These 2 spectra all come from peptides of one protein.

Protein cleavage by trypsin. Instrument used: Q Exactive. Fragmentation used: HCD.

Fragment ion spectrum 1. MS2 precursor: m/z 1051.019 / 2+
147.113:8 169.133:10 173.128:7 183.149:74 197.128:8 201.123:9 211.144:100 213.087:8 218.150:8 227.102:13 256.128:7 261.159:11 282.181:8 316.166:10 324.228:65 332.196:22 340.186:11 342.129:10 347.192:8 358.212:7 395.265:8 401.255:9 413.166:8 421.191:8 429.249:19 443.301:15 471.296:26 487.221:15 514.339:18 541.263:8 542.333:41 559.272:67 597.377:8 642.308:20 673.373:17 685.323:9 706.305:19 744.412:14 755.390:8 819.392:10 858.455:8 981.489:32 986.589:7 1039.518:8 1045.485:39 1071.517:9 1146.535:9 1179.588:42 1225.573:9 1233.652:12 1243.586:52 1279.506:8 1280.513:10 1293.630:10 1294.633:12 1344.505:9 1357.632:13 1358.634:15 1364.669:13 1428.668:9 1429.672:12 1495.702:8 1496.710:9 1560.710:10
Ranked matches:
#1 PIIFAMANPTPEIM(+15.99)PDEAK (0.99)
Peak labels:
mz,ion
147.113,y1
218.150,y2
347.192,y3
559.272,y5
706.305,y6
819.392,y7
1045.485,y9
1146.535,y10
1243.586,y11
1357.632,y12
1428.668,y13
211.144,b2
324.228,b3
471.296,b4
542.333,b5
673.373,b6
744.412,b7
858.455,b8
201.123,y2-NH3
541.263,y5-H2O
642.308,y6-CH4SO
755.390,y7-CH4SO
981.489,y9-CH4SO
1179.588,y11-CH4SO
1225.573,y11-H2O
1293.630,y12-CH4SO
1364.669,y13-CH4SO
1495.702,y14-CH4SO
1039.518,b10-NH3
183.149,a2
443.301,a4
514.339,a5
213.087,internal PD
227.102,internal PE
261.159,internal IF
332.196,internal IFA
340.186,internal PEI
342.129,internal PDE
413.166,internal PDEA
421.191,internal FAMA
487.221,internal PEIM(+15.99)
685.323,internal PTPEIM(+15.99)
1294.633,y12-CH4SO M+1
1358.634,y12 M+1
1429.672,y13 M+1
1496.710,y14-CH4SO M+1

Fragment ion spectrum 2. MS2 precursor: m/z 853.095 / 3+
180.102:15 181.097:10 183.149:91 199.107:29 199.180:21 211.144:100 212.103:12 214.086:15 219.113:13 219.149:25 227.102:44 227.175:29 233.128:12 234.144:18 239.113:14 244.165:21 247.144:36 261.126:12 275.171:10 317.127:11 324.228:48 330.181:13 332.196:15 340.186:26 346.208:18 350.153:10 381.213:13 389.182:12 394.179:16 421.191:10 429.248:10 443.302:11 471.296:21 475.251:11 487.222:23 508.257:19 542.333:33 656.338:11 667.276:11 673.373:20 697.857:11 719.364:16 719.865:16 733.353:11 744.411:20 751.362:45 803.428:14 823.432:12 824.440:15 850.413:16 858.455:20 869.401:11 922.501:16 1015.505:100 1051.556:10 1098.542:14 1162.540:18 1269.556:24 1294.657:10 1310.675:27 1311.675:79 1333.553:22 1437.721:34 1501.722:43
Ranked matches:
#1 PIIFAMANPTPEIM(+15.99)PDEAKEAGAK (0.99)
Peak labels:
mz,ion
275.171,y3
346.208,y4
475.251,y5
803.428,y8
1015.505,y10
508.257,y10 2+
1162.540,y11
1501.722,y14
751.362,y14 2+
850.413,y16 2+
211.144,b2
324.228,b3
471.296,b4
542.333,b5
673.373,b6
744.411,b7
858.455,b8
1098.542,y11-CH4SO
1437.721,y14-CH4SO
719.364,y14-CH4SO 2+
183.149,a2
443.302,a4
181.097,internal PT-H2O
199.107,internal PT
199.180,internal II-CO
212.103,internal NP
219.113,internal FA
227.102,internal PE
227.175,internal II
261.126,internal IM(+15.99)
317.127,internal MAN
332.196,internal IFA
340.186,internal PEI
350.153,internal FAM
421.191,internal FAMA
487.222,internal PEIM(+15.99)
719.865,y14-CH4SO 2+ M+1

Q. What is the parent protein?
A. Malic protein NAD-binding protein (Cthe_0344, A3DCA3, Acetivibrio thermocellus).

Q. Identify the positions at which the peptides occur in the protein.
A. PIIFAMANPTPEIMPDEAK (278-296), PIIFAMANPTPEIMPDEAKEAGAK (278-301).

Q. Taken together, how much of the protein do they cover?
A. covered=24; length=390 residues; coverage=6%